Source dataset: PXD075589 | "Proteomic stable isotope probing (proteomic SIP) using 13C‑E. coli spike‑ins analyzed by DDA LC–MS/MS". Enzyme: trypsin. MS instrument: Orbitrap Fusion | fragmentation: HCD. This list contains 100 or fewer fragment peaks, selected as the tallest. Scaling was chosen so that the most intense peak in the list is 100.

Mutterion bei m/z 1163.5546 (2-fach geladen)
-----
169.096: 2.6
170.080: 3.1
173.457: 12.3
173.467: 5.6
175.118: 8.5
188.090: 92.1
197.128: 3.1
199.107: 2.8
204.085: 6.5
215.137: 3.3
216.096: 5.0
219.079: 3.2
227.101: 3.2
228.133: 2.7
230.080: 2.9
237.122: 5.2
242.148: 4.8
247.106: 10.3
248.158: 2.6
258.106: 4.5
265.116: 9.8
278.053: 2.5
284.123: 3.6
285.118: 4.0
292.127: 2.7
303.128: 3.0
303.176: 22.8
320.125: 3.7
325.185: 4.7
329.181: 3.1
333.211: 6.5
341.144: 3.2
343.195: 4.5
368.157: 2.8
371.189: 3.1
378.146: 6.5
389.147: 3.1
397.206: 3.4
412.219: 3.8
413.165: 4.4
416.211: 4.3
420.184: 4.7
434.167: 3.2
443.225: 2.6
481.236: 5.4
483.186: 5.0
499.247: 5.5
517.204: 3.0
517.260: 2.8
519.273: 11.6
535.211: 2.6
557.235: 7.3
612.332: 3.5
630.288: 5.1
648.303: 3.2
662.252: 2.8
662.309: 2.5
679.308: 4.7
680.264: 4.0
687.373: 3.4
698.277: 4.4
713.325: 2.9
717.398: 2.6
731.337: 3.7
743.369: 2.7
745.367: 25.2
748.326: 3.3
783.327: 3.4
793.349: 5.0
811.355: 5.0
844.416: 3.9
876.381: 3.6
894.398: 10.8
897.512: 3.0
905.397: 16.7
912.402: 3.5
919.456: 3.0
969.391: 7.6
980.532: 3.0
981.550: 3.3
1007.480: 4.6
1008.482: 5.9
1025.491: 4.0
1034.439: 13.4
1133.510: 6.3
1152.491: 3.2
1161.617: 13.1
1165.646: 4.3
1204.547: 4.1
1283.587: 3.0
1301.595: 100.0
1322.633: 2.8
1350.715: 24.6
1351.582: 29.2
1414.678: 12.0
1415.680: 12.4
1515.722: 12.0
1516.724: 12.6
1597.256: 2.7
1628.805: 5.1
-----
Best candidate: YTMSSQLTLPAVEC(cam)PEGESVK
Est. probability: 0.99
Chemical formula: C99H160N24O36S2
Error: +3.4 ppm
Precursor neutral mass: 2325.095 Da
Residues the ladder does not order: Y1-T2, M3-S4, S5-Q6, P15-E16, G17-E18, S19-K21
Ions assigned:
1301.595 y12
745.367 y7
905.397 y8
1034.439 y9
1516.724 y14 iso1
1415.680 y13 iso1
1515.722 y14
1414.678 y13
519.273 y5
894.398 b8-H2O
247.106 b2-H2O
265.116 b2
557.235 internal PAVEC(cam)
333.211 y3
378.146 b3-H2O
1133.510 y10
237.122 a2
1628.805 y15
483.186 b4
811.355 b7
793.349 b7-H2O
325.185 internal QLT-H2O
1007.480 b9-H2O
343.195 internal QLT
698.277 b6
413.165 internal PEGE
416.211 internal SSQL
1204.547 y11
1025.491 b9
680.264 b6-H2O
285.118 internal SSQ-H2O
320.125 internal TMS
284.123 internal PEG
912.402 b8
397.206 internal PAVE
434.167 internal MSSQ
329.181 internal SQL
389.147 internal VEC(cam)
1283.587 y12-H2O
303.128 internal SSQ